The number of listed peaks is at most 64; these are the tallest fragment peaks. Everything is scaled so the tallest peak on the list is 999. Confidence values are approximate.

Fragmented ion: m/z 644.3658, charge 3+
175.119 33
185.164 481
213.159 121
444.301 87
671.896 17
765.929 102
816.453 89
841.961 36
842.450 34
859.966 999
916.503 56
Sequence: VISTGMLLMLAEIDRLR
Estimated probability: 90%
Chemical formula: C84H151N23O24S2; Monoisotopic mass: 1930.0744 Da; Precursor error: +0.6 ppm; Matched intensity: 97%; Backbone bonds with an ion: 7 of 16; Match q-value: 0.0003
Explained peaks: 175.119 is y1; 185.164 is a2; 213.159 is b2; 444.301 is y3; 671.896 is y11++; 765.929 is y13++; 816.453 is y14++; 859.966 is y15++; 916.503 is y16++

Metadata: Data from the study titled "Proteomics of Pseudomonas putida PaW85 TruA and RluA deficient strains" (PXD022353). Origin (species): Pseudomonas putida KT2440. Recorded for this sample: strain: PaW85 (KT2440 isogenic); material: whole cells; genotype: wild type; medium: M9 glucose + casamino acids; time: mid-log phase. Digested with trypsin. Recorded on LTQ Orbitrap XL.